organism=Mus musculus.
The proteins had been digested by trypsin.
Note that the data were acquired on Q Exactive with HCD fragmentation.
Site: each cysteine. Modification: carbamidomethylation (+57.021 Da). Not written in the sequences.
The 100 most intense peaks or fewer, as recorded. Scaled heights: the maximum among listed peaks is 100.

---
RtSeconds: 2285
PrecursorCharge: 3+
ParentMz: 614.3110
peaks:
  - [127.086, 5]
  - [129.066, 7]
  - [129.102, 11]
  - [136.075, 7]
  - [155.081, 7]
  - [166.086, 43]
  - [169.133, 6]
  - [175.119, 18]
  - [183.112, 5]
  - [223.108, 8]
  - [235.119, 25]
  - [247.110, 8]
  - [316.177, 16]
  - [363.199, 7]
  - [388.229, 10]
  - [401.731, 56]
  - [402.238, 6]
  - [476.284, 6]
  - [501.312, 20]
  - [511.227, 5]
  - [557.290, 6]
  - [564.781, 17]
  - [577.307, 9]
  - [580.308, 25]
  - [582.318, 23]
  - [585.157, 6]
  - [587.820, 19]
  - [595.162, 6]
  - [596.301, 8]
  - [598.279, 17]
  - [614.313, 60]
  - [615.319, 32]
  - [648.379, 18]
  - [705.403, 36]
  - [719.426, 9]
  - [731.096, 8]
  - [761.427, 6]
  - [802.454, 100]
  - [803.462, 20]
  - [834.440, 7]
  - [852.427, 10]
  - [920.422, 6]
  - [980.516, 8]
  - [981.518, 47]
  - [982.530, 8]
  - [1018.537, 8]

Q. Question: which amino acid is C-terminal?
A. Arginine (R).

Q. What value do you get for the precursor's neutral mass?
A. Taking the proton mass 1.00728 off the m/z and then multiplying by 3 gives 1839.911 Da.

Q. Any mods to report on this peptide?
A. Yes, the peptide is modified: a diglycine remnant of ubiquitin on K6.

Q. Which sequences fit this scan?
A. HPVSCK(gg)DTPGFIVNR
P(correct): 0.99
Runners-up: -

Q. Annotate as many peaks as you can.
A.
127.09  PG-CO internal
155.08  PG internal
175.12  y1
235.12  b2
316.18  b3-H2O
388.23  y3
401.73  y7^2+
501.31  y4
511.23  b8-H2O^2+
648.38  y5
705.40  y6
802.45  y7
803.46  y7 M+1
852.43  y14^2+
1018.54  y9

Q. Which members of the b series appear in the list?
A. b2.

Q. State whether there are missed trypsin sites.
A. There are none.

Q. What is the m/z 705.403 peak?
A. The peak at m/z 705.403 belongs to y6, i.e. the last 6 residues (GFIVNR), charge 1+.